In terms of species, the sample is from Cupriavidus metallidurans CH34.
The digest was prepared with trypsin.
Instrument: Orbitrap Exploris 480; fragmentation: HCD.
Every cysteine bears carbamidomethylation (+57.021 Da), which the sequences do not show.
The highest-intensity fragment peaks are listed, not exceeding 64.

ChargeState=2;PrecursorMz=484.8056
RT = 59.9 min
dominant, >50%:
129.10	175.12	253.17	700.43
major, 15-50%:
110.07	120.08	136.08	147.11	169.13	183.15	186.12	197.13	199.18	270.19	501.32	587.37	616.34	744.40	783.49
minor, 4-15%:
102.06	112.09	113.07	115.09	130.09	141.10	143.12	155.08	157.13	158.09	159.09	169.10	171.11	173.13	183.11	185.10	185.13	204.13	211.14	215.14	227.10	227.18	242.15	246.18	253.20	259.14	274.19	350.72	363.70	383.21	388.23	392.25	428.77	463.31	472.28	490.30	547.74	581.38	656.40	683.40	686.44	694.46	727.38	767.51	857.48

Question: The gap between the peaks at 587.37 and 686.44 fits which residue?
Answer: Gap: 99.07 | Match: valine (V) | Residue mass: 99.07

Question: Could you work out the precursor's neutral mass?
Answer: Neutral mass = 2 × (m/z − 1.00728) = 967.597 Da.

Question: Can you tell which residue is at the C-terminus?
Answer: R, arginine.

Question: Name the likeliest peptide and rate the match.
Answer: GKPVWILR
Estimated confidence: 95%

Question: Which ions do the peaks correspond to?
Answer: [(175.12, "y1"), (587.37, "y4"), (686.44, "y5"), (783.49, "y6"), (392.25, "y6²⁺"), (186.12, "b2"), (158.09, "y1-NH3"), (270.19, "y2-H2O"), (169.10, "b2-NH3"), (183.11, "b4-NH3²⁺"), (112.09, "immonium R-NH3"), (159.09, "immonium W")]

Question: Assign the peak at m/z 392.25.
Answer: That's y6²⁺ at m/z 392.25, in other words the last 6 residues (PVWILR), charge 2+.

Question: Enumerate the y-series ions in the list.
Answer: y1, y4, y5 and y6.